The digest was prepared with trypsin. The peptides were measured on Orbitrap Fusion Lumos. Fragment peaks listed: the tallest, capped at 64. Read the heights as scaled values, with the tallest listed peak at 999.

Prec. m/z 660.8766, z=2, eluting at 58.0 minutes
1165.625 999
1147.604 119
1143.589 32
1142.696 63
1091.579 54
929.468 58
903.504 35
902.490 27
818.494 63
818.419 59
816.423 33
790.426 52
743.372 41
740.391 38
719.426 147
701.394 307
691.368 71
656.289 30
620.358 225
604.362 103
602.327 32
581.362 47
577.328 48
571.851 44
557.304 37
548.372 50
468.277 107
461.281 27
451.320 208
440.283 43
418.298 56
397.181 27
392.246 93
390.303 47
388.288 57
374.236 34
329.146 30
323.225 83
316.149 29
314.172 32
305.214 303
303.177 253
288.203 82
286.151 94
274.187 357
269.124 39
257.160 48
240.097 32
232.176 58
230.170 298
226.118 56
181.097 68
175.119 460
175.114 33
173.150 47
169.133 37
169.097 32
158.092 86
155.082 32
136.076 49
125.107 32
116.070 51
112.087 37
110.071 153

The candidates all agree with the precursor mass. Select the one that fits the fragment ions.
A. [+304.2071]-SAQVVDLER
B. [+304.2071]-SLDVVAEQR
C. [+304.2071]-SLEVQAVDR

B, [+304.2071]-SLDVVAEQR.

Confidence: 99%
What each peak is:
ion	m/z
y1	175.119
y2	303.177
y5	602.327
y6	701.394
y7	816.423
b1	392.246
b3	620.358
b4	719.426
b5	818.494
y1-NH3	158.092
y2-NH3	286.151
DVV internal	314.172
AEQ internal	329.146
imm(R-NH3)	112.087
intact tag	305.214